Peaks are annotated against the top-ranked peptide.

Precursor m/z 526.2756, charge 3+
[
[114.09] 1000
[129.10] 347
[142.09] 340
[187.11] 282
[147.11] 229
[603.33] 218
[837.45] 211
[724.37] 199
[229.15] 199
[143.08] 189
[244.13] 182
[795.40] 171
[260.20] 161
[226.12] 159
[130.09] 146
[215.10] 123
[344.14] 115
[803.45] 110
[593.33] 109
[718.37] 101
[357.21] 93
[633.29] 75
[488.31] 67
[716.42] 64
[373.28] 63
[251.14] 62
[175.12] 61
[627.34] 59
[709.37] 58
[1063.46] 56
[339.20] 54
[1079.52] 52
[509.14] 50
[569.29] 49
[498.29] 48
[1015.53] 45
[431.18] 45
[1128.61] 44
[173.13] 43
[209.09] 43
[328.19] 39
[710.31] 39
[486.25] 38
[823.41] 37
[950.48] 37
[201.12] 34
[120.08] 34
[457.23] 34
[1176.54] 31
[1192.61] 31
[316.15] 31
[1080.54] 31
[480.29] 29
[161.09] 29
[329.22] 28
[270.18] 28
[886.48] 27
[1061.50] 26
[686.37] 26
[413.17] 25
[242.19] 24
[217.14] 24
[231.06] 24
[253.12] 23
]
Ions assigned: 114.09 = a1, 129.10 = y1-H2O, 130.09 = y1-NH3, 142.09 = b1, 147.11 = y1, 173.13 = internal SL-CO, 201.12 = internal SL, 231.06 = internal DD, 242.19 = y2-H2O, 244.13 = internal DK, 260.20 = y2, 316.15 = internal SLD, 344.14 = internal LDD, 357.21 = a3, 373.28 = y3, 431.18 = internal SLDD, 457.23 = internal LDDI, 486.25 = internal DKIE, 488.31 = y4, 498.29 = b4, 603.33 = y5, 627.34 = b5, 686.37 = y12-CH4SO^2, 709.37 = y12-H2O^2, 716.42 = y6, 718.37 = y12^2, 803.45 = y7, 886.48 = y8-CH4SO, 950.48 = y8, 1015.53 = y9-CH4SO, 1079.52 = y9, 1128.61 = y10-CH4SO, 1192.61 = y10
Hits:
1. [Acetyl]-VDKIEM[Oxidation]SLDDIIK [0.98]
Mods: acetylation on the N-terminus and oxidation on M6; Elemental formula: C68H117N15O25S; Precursor error: -1.0 ppm; Intensity explained: 61%; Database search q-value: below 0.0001; From protein: LD24793p (Ref1, Q9V3E7); Observed mass: 1575.805 Da

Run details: The sample was sourced from Drosophila melanogaster. enzyme=trypsin. Note that the data were acquired on Q Exactive with HCD fragmentation.